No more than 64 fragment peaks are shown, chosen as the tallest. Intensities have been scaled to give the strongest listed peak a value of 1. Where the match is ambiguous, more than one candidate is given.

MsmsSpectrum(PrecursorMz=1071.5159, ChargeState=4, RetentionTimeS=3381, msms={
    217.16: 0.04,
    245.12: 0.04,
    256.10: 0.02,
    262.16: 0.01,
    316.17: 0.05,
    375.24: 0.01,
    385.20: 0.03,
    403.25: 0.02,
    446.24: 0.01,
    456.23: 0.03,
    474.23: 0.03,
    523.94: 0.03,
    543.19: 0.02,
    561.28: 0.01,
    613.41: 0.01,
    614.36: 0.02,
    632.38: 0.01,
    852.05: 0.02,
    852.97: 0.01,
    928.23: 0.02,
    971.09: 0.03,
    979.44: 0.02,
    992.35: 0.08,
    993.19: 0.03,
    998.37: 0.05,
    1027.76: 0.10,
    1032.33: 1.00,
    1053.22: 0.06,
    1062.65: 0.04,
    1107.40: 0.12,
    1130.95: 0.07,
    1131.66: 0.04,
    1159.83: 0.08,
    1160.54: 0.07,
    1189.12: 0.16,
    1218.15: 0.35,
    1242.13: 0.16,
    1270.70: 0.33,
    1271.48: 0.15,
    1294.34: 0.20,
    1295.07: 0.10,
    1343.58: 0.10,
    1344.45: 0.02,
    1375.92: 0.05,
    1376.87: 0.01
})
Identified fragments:
* 375.24 = y3 +SLR
* 523.94 = y8^2+
* 928.23 = y15^2+
* 998.37 = y26^3+
* 1130.95 = y29^3+ +AYY
* 1159.83 = y30^3+ +S
* 1270.70 = y34^3+
* 1294.34 = y35^3+ +A
* 256.10 = b3 +SAP
* 403.25 = b4 +F
* 474.23 = b5 +A
* 561.28 = b6 +S
* 632.38 = b7 +A
* 385.20 = b4-H2O
* 456.23 = b5-H2O
* 614.36 = b7-H2O
Candidate: SAPFASASSSAYYGGYSRPYGGDKPWPSLLDKEREESLR with an M+1 precursor - 0.30
Measured neutral mass: 4282.034 Da (M+1 peak)

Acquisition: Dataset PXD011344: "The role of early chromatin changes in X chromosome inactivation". Material from Mus musculus was analysed. Recorded for this sample: strain: TX1072 female embryonic stem cell line or derived clone; material: embryonic stem cell nuclear extract; extract: anti-FLAG immunoprecipitation, on-bead digest. Digestion was done with trypsin. Measured on Orbitrap Fusion (HCD). Fragments were measured at unit resolution, so match them within 0.5 m/z.